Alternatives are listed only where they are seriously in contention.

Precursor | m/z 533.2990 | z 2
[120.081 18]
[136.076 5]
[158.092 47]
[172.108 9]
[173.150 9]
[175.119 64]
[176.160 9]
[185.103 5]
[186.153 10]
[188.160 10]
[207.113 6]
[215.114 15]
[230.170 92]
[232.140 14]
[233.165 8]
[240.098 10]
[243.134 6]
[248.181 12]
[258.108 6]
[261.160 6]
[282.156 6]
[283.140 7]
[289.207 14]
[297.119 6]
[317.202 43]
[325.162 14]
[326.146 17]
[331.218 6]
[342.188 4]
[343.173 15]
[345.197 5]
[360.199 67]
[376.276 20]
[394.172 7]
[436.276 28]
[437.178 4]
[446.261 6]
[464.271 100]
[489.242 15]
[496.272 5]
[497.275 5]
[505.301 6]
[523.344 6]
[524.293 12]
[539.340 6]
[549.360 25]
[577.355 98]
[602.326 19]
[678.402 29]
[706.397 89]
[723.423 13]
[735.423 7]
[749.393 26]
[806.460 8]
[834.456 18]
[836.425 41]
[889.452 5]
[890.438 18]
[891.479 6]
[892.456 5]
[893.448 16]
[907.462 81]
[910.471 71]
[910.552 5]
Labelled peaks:
mz,ion
175.12,y1
232.14,y2
360.20,y3
489.24,y4
602.33,y5
749.39,y6
317.20,b1
464.27,b2
577.36,b3
706.40,b4
834.46,b5
891.48,b6
158.09,y1-NH3
215.11,y2-NH3
342.19,y3-H2O
343.17,y3-NH3
446.26,b2-H2O
289.21,a1
436.28,a2
549.36,a3
678.40,a4
806.46,a5
524.29,precursor-H2O^2
233.17,internal FL-CO
240.10,internal EQ-H2O
243.13,internal LE
258.11,internal EQ
261.16,internal FL
120.08,F immonium
230.17,whole tag
What it could be:
#1 [+229.1629]-SFLEQGR | 99%
Chemical formula: C44[13C]4H77N12[15N]O14; Precursor mass error: +1.6 ppm; Bond coverage: 6 of 6; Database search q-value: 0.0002; From protein: ATP-binding cassette sub-family A member 2 (Abca2, Q9ESR9); Residues: 501-507; Species: Rattus norvegicus

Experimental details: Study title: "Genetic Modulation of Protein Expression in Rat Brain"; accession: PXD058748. The biological material was derived from Rattus norvegicus. The sample: material: whole brain. Digestion was done with trypsin. Fragmentation was carried out by HCD, with Orbitrap Fusion as the instrument.